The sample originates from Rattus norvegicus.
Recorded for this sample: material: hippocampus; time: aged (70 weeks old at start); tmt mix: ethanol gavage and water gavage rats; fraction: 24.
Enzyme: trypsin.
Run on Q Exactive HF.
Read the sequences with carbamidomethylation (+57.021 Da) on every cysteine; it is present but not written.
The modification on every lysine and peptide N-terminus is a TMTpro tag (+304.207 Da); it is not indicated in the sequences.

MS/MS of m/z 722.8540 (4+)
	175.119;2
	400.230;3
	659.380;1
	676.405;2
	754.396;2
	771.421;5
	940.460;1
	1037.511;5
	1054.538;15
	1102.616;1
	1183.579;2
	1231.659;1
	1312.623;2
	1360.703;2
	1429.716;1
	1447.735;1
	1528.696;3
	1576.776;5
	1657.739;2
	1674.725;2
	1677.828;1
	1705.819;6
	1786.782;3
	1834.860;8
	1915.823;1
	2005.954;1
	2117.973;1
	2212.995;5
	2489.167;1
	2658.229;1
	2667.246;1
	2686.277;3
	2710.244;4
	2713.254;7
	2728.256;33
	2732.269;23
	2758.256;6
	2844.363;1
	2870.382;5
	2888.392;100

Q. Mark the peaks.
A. 175.119 [y_1], 400.230 [y_4], 771.421 [y_8], 1054.538 [y_11], 1183.579 [y_12], 1312.623 [y_13], 1528.696 [y_15], 1657.739 [y_16], 1786.782 [y_17], 1915.823 [y_18], 2212.995 [y_21], 676.405 [b_3], 1102.616 [b_7], 1231.659 [b_8], 1360.703 [b_9], 1447.735 [b_10], 1576.776 [b_11], 1705.819 [b_12], 1834.860 [b_13], 2117.973 [b_16], 2489.167 [b_20], 754.396 [y_8-NH3], 940.460 [y_10-NH3], 1037.511 [y_11-NH3], 659.380 [b_3-NH3], 1429.716 [b_10-H2O], 1677.828 [a_12], 2888.392 [p]

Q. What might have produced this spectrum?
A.
  SQRPSLEEESEEEPGEGGTRPGAR (confidence 99%)

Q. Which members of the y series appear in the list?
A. y1, y4, y8, y11, y12, y13, y15, y16, y17, y18 and y21.

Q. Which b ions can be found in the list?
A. b3, b7, b8, b9, b10, b11, b12, b13, b16 and b20.